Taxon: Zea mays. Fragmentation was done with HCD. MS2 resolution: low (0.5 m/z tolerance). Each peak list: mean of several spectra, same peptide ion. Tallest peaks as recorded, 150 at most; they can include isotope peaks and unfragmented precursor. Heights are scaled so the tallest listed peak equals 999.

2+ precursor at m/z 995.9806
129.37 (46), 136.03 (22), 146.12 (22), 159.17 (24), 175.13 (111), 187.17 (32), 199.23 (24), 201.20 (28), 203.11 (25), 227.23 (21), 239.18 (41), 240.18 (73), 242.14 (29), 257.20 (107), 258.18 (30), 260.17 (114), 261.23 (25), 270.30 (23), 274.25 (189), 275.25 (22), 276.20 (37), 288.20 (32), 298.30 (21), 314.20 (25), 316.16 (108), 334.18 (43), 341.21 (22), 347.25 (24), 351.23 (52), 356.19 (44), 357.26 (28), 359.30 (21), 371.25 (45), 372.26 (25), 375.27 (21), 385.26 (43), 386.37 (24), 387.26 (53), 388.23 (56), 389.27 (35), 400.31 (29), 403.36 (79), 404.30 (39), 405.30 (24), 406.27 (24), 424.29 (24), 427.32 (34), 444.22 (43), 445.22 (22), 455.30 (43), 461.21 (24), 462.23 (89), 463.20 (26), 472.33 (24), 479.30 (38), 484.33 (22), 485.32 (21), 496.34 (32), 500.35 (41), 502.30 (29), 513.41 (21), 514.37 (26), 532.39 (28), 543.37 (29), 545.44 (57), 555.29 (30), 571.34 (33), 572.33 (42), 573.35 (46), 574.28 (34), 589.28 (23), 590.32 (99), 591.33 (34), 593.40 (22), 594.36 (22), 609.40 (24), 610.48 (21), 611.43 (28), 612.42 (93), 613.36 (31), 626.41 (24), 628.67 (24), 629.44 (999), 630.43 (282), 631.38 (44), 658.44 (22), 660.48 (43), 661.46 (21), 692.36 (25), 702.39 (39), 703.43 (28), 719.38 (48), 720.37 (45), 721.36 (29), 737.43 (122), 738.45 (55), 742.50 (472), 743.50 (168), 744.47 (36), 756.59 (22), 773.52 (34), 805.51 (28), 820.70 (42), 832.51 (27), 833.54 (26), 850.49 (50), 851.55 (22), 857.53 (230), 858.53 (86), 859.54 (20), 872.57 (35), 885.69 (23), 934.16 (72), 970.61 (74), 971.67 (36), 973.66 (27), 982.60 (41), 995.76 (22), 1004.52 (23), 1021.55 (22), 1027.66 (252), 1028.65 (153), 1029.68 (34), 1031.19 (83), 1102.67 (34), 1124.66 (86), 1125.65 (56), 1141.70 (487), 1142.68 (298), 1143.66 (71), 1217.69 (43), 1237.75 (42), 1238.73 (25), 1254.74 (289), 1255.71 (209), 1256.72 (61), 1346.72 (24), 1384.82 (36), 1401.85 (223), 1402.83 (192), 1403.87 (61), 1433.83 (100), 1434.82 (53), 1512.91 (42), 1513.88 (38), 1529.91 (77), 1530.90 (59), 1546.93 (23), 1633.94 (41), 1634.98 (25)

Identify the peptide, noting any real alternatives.
#1 DSMQQFINGLDIPEEVR: 0.99

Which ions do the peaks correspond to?
y_2 at 274.25 | y_3 at 403.36 | y_4 at 532.39 | y_5 at 629.44 | y_6 at 742.50 | y_7 at 857.53 | y_8 at 970.61 | y_9 at 1027.66 | y_10 at 1141.70 | y_11 at 1254.74 | y_12 at 1401.85 | y_13 at 1529.91 | b_2 at 203.11 | b_3 at 334.18 | b_4 at 462.23 | b_5 at 590.32 | b_6 at 737.43 | b_7 at 850.49 | b_9 at 1021.55 | y_2-NH3 at 257.20 | y_3-H2O at 385.26 | y_5-H2O at 611.43 | y_5-NH3 at 612.42 | y_10-NH3 at 1124.66 | y_11-NH3 at 1237.75 | y_12-NH3 at 1384.82 | b_3-H2O at 316.16 | b_4-H2O at 444.22 | b_5-H2O at 572.33 | b_5-NH3 at 573.35 | b_6-H2O at 719.38 | b_7-H2O at 832.51 | b_9-NH3 at 1004.52 | a_2 or y_1 at 175.13 | b_4 isotope at 463.20 | b_5 isotope at 591.33 | y_5-NH3 isotope at 613.36 | y_5 isotope at 630.43 | b_6 isotope at 738.45 | y_6 isotope at 743.50 | b_7 isotope at 851.55 | y_7 isotope at 858.53 | y_8 isotope at 971.67 | y_9 isotope at 1028.65 | y_10-NH3 isotope at 1125.65 | y_10 isotope at 1142.68 | y_11-NH3 isotope at 1238.73 | y_11 isotope at 1255.71 | y_12 isotope at 1402.83 | y_13 isotope at 1530.90

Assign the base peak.
m/z 629.44 represents y_5, namely the last 5 residues (PEEVR), charge 1+.

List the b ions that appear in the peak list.
b2, b3, b4, b5, b6, b7 and b9.